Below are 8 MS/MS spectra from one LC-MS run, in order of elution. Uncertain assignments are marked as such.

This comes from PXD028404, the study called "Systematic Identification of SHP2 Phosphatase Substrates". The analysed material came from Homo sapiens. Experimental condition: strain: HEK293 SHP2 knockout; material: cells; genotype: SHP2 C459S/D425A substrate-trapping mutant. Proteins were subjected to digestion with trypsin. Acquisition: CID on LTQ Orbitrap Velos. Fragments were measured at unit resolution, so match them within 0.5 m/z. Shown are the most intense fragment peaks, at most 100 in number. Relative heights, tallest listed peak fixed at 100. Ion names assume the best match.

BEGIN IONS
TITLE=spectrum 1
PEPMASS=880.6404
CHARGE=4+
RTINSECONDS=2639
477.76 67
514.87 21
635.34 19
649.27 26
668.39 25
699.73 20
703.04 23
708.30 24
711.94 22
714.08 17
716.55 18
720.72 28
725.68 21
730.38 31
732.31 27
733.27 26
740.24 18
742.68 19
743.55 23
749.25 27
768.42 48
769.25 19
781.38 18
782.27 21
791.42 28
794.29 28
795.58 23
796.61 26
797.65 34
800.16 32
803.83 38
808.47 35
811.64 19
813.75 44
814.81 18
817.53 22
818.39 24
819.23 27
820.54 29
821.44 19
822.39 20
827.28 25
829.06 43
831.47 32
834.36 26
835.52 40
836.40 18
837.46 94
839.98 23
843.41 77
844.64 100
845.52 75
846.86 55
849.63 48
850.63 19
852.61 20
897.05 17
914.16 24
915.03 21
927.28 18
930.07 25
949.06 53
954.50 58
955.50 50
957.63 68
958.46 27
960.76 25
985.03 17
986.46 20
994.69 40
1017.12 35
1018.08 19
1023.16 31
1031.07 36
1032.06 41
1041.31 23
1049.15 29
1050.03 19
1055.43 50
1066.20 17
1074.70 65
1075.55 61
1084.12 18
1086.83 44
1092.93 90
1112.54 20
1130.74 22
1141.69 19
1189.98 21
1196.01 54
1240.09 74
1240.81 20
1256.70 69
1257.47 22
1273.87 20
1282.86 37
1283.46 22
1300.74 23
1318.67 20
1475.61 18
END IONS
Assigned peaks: 477.76 b10^2; 635.34 y5; 782.27 y6; 846.86 b16^2; 914.16 y16^2; 954.50 b10; 957.63 y17^2; 1031.07 y18^2; 1074.70 y19^2; 1189.98 b22^2; 1196.01 y20^2; 1282.86 y22^2; 1318.67 y23^2
Possible sequences:
1. RLSPPSSSAASSY(+79.97)SFSDLNSTRGDADM(+15.99)YDLPK isolated at M+1	0.90
Molecular formula: C145H225N40O58PS

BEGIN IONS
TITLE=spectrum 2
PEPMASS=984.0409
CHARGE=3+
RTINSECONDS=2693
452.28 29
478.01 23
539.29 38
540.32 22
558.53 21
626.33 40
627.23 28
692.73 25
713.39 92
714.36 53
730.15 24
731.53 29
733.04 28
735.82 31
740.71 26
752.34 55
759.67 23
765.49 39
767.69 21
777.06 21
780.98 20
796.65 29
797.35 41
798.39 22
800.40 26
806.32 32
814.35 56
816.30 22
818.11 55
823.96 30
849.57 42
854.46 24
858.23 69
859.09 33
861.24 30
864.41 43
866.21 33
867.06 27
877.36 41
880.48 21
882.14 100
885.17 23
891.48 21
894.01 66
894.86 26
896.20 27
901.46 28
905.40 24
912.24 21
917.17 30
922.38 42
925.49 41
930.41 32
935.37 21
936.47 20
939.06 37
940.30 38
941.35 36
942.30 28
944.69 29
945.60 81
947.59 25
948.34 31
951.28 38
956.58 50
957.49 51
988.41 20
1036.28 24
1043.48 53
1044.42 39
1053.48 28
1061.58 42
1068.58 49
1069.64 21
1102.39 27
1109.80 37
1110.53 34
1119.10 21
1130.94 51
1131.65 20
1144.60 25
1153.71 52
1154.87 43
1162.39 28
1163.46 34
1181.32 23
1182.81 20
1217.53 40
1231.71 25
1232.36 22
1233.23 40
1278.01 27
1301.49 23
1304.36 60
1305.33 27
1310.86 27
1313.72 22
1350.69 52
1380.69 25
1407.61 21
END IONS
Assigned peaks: 452.28 y4; 539.29 y5; 626.33 y6; 713.39 y7; 777.06 y14^2; 797.35 b7-H2O; 818.11 b16-H3PO4^2; 894.01 y16^2; 901.46 b17-H2O^2; 951.28 p-H3PO4^3; 1043.48 y9; 1044.42 y9+i; 1163.46 b11; 1217.53 y11; 1278.01 b24^2; 1310.86 b25-H3PO4^2
Possible sequences:
1. RGS(+79.97)FDATGSGFSM(+15.99)TFSSSSY(+79.97)SSSGYGR isolated at M+1	0.45
2. RGSFDATGS(+79.97)GFSM(+15.99)TFSSSSY(+79.97)SSSGYGR isolated at M+1	0.15
3. RGSFDAT(+79.97)GSGFSM(+15.99)TFSSSSY(+79.97)SSSGYGR isolated at M+1	0.10
4. RGSFDATGSGFS(+79.97)M(+15.99)TFSSSSY(+79.97)SSSGYGR isolated at M+1	0.10
Positional isomers that this scan does not fully resolve.

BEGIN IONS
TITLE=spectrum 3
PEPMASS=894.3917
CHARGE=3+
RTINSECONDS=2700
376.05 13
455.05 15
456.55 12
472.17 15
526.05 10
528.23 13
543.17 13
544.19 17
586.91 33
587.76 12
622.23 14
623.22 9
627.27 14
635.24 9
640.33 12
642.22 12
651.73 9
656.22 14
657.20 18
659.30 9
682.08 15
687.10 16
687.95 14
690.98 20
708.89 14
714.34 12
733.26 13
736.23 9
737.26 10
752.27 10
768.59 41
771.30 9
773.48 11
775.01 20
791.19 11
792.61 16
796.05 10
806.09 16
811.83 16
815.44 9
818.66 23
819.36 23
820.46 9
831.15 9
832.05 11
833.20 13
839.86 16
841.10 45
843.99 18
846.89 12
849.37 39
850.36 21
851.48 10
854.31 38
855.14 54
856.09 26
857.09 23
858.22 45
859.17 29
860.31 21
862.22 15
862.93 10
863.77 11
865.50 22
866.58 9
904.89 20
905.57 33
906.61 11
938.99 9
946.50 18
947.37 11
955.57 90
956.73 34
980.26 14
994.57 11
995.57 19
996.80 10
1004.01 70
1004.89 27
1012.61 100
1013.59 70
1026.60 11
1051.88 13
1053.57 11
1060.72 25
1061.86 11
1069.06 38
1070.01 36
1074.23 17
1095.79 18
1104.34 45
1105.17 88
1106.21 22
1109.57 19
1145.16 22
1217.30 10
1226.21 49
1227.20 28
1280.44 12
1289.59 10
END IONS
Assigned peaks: 472.17 b3; 528.23 y3-H2O; 543.17 b4; 586.91 y8^2; 656.22 b5; 659.30 y4; 687.10 y10^2; 752.27 b6-H2O; 768.59 y11^2; 854.31 y13^2; 904.89 y14^2; 955.57 y15^2; 1012.61 y16^2; 1069.06 y17^2; 1104.34 y18^2; 1226.21 y19^2
Possible sequences:
1. NNY(+79.97)ALNTTATYAEPYRPIQY(+79.97)R isolated at M+2	0.45
2. NN(+0.98)Y(+79.97)ALNTTATYAEPYRPIQY(+79.97)R isolated at M+1	0.25
3. NNY(+79.97)ALNTTATYAEPY(+79.97)RPIQYR isolated at M+2	0.15
4. N(+0.98)NY(+79.97)ALNTTATYAEPYRPIQY(+79.97)R isolated at M+1	0.10

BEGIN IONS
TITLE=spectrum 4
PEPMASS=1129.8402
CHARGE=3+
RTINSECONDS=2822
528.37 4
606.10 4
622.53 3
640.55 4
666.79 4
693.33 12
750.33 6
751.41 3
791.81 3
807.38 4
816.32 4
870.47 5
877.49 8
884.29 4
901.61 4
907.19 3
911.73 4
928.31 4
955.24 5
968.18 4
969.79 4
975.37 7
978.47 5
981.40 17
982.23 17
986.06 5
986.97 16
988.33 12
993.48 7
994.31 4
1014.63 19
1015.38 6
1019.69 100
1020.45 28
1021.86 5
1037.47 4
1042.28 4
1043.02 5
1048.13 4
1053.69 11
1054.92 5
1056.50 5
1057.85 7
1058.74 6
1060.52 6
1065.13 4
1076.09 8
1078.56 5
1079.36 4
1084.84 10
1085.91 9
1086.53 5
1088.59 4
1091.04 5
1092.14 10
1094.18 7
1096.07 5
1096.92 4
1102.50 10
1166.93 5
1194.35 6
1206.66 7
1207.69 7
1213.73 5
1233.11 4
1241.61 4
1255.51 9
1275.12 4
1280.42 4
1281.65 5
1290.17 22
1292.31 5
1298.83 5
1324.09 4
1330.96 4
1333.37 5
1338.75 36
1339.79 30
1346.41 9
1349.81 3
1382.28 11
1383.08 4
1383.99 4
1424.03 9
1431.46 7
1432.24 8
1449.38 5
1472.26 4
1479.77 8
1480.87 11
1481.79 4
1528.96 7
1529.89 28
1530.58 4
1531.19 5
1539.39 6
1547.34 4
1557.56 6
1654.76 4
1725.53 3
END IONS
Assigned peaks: 693.33 b7-H2O; 978.47 y16^2; 986.97 y27-H3PO4^3 or y26^3; 1019.69 y27^3; 1042.28 b20-H3PO4^2; 1043.02 y17^2; 1084.84 y18-H2O^2 or y18-NH3^2; 1086.53 b11-H2O; 1290.17 y22^2; 1338.75 y23^2; 1382.28 y24^2; 1424.03 b25-H2O^2 or b25-NH3^2; 1479.77 y27-H3PO4^2; 1547.34 b28^2; 1557.56 y13
Possible sequences:
1. TQTPPVSPAPQPTEERLPSS(+79.97)PVY(+79.97)EDAASFK isolated at M+1	0.45
2. TQTPPVSPAPQPTEERLPSS(+79.97)PVYEDAAS(+79.97)FK isolated at M+1	0.10
3. TQTPPVSPAPQPTEERLPS(+79.97)SPVY(+79.97)EDAASFK isolated at M+1	0.10
Positional isomers that this scan does not fully resolve.

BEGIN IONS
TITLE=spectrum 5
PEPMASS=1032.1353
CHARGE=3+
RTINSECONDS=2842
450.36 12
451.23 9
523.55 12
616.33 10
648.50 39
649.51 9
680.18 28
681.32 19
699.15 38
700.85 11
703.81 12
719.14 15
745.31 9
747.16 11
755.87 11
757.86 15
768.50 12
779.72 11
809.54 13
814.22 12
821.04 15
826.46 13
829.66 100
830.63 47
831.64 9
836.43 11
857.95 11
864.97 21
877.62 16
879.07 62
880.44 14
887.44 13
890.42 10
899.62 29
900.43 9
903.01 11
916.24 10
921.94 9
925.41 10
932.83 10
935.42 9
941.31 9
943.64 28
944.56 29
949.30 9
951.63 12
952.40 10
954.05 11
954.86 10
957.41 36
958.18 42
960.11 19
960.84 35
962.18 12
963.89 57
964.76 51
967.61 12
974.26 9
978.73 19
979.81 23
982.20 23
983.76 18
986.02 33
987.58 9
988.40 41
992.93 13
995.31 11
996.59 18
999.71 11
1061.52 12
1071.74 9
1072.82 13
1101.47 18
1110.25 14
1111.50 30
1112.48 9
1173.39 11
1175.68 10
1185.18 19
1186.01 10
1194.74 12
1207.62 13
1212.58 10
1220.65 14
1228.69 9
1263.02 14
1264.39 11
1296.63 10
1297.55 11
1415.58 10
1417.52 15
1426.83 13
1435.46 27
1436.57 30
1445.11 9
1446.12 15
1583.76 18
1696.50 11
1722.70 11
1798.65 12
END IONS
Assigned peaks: 648.50 y12^2; 680.18 y5; 699.15 y13^2; 829.66 y15^2; 879.07 y16^2; 960.84 y17^2; 1111.50 y10; 1112.48 y10+i; 1173.39 b12; 1207.62 b24^2; 1435.46 b14; 1436.57 b14+i; 1798.65 b17
Possible sequences:
1. VSPSSTEADGELYVFN(+0.98)TPSGTSSVETQM(+15.99)R isolated at M+1	0.65
2. VSPSSTEADGELYVFNTPSGTSSVETQM(+15.99)R isolated at M+2	0.10
A deamidated peptide is hard to tell from a heavier isotope of the unmodified one.

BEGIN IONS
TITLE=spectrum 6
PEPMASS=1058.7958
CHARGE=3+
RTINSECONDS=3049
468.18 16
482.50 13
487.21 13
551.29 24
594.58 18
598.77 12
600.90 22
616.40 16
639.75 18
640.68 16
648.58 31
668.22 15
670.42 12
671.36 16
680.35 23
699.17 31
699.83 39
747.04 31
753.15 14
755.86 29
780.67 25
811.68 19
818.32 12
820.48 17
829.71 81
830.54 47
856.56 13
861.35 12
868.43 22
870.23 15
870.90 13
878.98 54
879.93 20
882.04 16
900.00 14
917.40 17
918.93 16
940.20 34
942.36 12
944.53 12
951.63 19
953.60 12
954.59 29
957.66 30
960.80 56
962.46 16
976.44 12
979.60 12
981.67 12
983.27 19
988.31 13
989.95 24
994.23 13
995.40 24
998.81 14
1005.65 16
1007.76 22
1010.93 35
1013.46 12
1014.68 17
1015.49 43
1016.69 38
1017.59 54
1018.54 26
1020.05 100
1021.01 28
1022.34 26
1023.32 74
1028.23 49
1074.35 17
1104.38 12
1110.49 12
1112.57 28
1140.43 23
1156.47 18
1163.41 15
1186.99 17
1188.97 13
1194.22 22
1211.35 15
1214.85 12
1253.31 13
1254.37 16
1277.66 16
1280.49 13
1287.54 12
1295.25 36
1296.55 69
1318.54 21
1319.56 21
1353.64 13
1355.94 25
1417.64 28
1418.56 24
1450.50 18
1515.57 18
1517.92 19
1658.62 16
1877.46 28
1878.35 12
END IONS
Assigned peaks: 829.71 y15^2; 878.98 y16^2; 940.20 b17^2; 960.80 y17^2; 988.31 b18^2; 1010.93 b10; 1017.59 y18^2; 1110.49 y20^2; 1188.97 b23-H2O^2; 1253.31 b12; 1295.25 y12; 1318.54 y24^2; 1658.62 y15
Possible sequences:
1. VS(+79.97)PSSTEADGELYVFN(+0.98)TPSGTSSVETQM(+15.99)R isolated at M+1	0.60
2. VS(+79.97)PSSTEADGELYVFNTPSGTSSVETQM(+15.99)R isolated at M+2	0.15
3. VSPSST(+79.97)EADGELYVFNTPSGTSSVETQM(+15.99)R isolated at M+2	0.05

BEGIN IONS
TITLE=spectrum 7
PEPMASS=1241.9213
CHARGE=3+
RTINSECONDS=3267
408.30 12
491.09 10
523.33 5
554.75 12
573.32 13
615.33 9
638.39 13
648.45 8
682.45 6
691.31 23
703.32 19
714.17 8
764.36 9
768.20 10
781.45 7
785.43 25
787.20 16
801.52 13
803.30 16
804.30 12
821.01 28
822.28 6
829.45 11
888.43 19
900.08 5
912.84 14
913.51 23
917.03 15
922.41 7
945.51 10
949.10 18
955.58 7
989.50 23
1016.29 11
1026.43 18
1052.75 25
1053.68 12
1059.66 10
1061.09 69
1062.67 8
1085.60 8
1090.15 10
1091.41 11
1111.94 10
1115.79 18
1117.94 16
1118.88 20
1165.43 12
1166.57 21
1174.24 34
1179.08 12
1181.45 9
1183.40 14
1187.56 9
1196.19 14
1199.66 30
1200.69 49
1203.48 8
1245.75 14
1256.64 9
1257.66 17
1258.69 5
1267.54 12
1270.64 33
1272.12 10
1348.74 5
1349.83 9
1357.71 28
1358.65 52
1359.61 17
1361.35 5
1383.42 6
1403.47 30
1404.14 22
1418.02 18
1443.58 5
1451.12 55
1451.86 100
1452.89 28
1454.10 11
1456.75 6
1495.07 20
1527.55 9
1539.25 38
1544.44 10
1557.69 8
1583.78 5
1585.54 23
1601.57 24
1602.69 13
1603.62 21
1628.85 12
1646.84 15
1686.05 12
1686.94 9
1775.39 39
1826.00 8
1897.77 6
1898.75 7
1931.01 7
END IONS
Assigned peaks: 703.32 y6; 803.30 b8-H2O; 888.43 y8; 989.50 y9; 1061.09 y21^2; 1085.60 y10-NH3; 1090.15 b22^2; 1165.43 b12-H2O; 1174.24 b24-H2O^2; 1183.40 b12; 1199.66 y11; 1256.64 y12; 1270.64 y25^2; 1357.71 y13; 1443.58 b14; 1451.12 y29^2; 1456.75 y14; 1495.07 y30^2; 1583.78 b16-H2O; 1601.57 b16; 1602.69 b16+i; 1897.77 b19; 1898.75 b19+i
Possible sequences:
1. TSAGSY(+79.97)SSPPPAPYSAPQAPALSVTGPITANSEQIAR isolated at M+2	0.80

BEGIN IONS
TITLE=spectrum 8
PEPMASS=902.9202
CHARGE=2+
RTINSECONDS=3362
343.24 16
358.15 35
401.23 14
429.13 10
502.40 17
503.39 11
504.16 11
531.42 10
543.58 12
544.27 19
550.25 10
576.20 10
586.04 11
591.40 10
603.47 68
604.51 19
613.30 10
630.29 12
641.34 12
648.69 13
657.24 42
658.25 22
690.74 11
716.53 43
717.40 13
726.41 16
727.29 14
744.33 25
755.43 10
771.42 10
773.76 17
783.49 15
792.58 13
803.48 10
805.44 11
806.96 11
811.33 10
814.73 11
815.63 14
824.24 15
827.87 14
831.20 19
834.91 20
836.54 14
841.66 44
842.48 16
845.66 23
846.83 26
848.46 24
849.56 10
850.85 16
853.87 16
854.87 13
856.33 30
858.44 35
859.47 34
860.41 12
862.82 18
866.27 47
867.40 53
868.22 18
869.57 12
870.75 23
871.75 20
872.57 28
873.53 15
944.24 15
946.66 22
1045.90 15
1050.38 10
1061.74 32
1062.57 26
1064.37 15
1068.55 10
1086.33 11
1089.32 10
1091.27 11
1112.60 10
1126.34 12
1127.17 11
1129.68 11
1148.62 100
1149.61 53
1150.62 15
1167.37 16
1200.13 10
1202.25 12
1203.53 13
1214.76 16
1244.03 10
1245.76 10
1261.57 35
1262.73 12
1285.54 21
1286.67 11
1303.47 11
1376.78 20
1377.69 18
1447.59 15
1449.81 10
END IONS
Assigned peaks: 358.15 b2; 401.23 a3 or y3; 429.13 b3; 502.40 y4; 544.27 b4; 603.47 y5; 604.51 y5+i; 657.24 b5; 658.25 b5+i; 716.53 y6; 717.40 y6+i; 726.41 b6-H2O; 744.33 b6; 845.66 y7; 946.66 y8; 1061.74 y9; 1062.57 y9+i; 1089.32 b9; 1148.62 y10; 1149.61 y10+i; 1261.57 y11; 1262.73 y11+i; 1285.54 b11-H2O; 1286.67 b11-H2O+i; 1303.47 b11; 1376.78 y12; 1377.69 y12+i
Possible sequences:
1. NY(+79.97)ADLSDTELTTLLR	0.99
Molecular formula: C74H122N19O31P